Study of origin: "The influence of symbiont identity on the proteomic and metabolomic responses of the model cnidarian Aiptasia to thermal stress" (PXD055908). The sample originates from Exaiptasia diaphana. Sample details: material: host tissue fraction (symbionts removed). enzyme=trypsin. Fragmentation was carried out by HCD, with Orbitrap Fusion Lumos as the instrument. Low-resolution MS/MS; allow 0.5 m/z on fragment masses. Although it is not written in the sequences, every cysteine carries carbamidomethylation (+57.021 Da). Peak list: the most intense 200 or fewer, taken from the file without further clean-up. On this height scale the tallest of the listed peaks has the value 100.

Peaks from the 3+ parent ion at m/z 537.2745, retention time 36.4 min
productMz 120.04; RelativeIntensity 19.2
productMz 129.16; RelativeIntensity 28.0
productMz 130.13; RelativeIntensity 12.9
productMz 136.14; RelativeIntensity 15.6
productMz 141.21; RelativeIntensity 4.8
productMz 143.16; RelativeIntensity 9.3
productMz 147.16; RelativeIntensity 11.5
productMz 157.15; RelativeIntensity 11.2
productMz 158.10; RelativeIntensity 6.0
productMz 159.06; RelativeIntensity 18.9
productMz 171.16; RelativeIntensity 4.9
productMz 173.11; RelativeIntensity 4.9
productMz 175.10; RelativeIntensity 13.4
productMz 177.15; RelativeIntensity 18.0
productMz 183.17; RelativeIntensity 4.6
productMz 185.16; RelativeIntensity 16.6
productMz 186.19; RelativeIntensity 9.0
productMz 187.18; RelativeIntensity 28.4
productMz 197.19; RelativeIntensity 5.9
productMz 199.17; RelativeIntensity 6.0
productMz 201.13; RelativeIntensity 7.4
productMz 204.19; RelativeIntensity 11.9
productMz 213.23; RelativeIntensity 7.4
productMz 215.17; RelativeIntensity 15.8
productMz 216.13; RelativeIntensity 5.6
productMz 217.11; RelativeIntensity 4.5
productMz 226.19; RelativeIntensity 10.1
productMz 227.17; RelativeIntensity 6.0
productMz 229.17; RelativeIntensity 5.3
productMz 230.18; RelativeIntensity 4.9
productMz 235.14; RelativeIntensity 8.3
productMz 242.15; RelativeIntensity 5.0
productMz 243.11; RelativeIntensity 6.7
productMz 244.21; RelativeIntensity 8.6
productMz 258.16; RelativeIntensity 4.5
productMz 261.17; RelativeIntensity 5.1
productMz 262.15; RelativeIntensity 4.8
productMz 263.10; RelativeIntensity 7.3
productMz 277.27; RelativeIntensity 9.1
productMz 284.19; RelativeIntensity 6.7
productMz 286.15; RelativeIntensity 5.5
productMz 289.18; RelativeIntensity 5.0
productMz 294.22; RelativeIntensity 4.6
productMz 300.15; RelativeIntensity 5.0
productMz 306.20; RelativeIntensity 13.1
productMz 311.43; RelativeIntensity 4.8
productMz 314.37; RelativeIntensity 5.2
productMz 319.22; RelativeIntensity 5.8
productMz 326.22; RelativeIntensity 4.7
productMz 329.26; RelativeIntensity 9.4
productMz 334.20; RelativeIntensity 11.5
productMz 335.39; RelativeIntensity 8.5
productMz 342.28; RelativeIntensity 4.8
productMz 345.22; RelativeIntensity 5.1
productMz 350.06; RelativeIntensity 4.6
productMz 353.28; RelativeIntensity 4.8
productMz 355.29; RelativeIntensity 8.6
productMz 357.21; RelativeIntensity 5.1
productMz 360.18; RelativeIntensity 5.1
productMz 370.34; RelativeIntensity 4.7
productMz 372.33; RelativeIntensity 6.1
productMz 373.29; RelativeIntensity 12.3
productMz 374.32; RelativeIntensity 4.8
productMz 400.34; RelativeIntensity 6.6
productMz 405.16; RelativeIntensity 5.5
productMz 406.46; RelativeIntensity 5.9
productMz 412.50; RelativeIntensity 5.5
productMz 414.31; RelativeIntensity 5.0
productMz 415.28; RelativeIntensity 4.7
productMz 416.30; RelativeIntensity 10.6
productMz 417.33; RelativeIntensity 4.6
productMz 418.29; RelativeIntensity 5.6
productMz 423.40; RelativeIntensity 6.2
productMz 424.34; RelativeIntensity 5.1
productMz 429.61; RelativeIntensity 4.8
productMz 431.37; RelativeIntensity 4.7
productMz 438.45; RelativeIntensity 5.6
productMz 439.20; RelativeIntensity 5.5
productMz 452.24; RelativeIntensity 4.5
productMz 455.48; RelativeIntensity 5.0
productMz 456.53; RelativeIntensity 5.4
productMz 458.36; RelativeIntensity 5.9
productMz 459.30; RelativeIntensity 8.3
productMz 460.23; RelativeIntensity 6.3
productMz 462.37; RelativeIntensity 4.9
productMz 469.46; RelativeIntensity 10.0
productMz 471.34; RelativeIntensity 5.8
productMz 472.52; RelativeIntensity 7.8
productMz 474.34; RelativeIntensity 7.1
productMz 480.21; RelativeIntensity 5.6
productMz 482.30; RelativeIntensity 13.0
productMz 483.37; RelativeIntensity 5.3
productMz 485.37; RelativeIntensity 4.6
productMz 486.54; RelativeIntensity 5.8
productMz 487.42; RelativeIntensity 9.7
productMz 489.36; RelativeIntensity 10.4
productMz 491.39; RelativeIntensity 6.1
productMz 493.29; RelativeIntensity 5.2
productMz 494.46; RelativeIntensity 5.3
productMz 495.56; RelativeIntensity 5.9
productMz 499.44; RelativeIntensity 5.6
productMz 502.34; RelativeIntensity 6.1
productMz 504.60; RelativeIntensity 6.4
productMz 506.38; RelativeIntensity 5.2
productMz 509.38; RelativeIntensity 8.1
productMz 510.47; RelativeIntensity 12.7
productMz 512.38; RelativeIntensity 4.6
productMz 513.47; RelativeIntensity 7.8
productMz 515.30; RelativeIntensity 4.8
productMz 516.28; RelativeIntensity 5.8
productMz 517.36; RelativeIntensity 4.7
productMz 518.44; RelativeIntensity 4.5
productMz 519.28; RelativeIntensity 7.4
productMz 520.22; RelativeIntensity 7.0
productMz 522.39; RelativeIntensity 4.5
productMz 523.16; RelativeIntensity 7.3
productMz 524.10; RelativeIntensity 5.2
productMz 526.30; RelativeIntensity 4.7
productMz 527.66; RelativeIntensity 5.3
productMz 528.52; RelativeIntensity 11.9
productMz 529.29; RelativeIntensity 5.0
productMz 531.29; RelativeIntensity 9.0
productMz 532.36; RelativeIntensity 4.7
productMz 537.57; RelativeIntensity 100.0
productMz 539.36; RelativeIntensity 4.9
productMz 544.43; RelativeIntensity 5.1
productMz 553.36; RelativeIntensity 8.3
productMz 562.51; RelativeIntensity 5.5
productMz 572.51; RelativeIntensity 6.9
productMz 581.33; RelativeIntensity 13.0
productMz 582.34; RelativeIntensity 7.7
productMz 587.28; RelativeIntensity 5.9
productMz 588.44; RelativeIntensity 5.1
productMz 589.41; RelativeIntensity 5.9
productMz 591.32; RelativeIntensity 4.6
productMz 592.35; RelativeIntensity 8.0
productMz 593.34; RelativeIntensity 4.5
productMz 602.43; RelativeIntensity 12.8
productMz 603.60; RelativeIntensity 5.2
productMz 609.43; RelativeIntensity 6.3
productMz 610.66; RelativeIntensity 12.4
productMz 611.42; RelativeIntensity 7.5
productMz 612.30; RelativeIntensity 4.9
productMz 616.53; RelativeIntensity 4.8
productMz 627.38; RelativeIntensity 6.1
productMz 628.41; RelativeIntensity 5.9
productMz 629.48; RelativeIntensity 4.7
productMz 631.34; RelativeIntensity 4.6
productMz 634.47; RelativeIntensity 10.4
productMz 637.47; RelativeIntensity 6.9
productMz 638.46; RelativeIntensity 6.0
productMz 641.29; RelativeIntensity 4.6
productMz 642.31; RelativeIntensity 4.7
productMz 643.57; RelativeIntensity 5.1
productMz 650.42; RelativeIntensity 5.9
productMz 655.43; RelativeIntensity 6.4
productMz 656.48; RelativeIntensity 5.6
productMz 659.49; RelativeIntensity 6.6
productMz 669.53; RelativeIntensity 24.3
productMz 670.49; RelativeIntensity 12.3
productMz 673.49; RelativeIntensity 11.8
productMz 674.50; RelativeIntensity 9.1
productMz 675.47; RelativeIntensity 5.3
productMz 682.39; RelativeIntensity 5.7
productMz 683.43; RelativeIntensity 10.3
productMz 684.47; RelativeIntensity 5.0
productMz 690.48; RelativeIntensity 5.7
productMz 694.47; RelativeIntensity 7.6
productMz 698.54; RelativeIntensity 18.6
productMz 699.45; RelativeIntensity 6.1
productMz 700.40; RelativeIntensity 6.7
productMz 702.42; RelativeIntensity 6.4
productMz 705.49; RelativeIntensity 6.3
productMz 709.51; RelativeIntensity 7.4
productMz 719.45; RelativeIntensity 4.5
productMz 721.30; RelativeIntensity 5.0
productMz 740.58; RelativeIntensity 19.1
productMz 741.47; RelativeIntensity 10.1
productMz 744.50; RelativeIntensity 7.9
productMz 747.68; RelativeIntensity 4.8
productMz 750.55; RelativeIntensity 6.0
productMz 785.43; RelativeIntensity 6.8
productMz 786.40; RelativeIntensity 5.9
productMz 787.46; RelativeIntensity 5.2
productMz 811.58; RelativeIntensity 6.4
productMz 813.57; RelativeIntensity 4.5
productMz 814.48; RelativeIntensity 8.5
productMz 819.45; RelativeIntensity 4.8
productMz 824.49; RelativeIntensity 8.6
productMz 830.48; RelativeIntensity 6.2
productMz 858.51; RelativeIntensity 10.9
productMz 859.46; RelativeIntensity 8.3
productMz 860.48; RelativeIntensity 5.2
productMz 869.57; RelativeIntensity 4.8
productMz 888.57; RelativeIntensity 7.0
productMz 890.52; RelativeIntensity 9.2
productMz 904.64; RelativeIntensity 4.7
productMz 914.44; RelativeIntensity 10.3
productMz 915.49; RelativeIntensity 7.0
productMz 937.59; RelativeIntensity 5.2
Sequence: QNM[+15.9949]PSVIDGVHALGR, 99%
Error: -1.6 ppm
Intensity explained: 7%
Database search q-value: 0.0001
Protein match: Calponin-homology (CH) domain-containing protein (A0A913WXR1)
Order not shown by the fragments: Q1-N2, M3-P4, S5-V6, G9-V10, L13-G14
Peak labels: 157.15 -> y1-H2O; 175.10 -> y1; 215.17 -> a2; 243.11 -> b2; 345.22 -> y3; 355.29 -> y7^2+; 416.30 -> y4; 469.46 -> y9^2+; 531.29 -> p-H2O^3+; 553.36 -> y5; 562.51 -> y11^2+; 824.49 -> y8; 937.59 -> y9